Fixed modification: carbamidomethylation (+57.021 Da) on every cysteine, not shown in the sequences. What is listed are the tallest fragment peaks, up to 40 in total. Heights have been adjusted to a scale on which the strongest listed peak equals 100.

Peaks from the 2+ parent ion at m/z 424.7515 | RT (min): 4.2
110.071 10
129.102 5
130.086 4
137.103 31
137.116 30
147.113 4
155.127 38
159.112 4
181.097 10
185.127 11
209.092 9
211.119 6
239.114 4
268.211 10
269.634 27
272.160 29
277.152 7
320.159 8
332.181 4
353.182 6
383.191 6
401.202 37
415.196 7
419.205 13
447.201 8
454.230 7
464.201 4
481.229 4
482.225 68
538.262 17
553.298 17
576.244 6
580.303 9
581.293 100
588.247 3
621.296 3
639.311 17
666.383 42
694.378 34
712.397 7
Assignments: 155.127 is y1; 268.211 is y2; 353.182 is b3; 482.225 is b4; 581.293 is b5; 694.378 is b6; 137.116 is y1-H2O; 454.230 is a4; 553.298 is a5; 666.383 is a6
Leading candidate: AR[+10.0083]DEVIK[+8.0142] (95%)
Mods: a heavy SILAC label on R2 and a heavy SILAC label on K7
Chemical formula: C23[13C]12H63N5[15N]6O12
Calculated mass: 847.4882 Da
Mass error: +0.3 ppm
Matched intensity: 53%
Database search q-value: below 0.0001
Protein match: Myosin-10 (MYH10, P35580)
Residues: 1639-1645
Precursor neutral mass: 847.488 Da
Stretches of unproven order: A1-D3

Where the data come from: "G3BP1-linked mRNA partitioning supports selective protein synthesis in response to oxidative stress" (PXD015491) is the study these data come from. Taxon: Homo sapiens. Experimental condition: strain: PC-3; material: cells; extract: streptavidin pull-down of APEX-biotinylated proteins; silac mix: light empty-vector APEX control and heavy APEX-G3BP1. Protein digestion was performed with trypsin. Mass spectrometer Orbitrap Fusion Lumos, fragmentation HCD.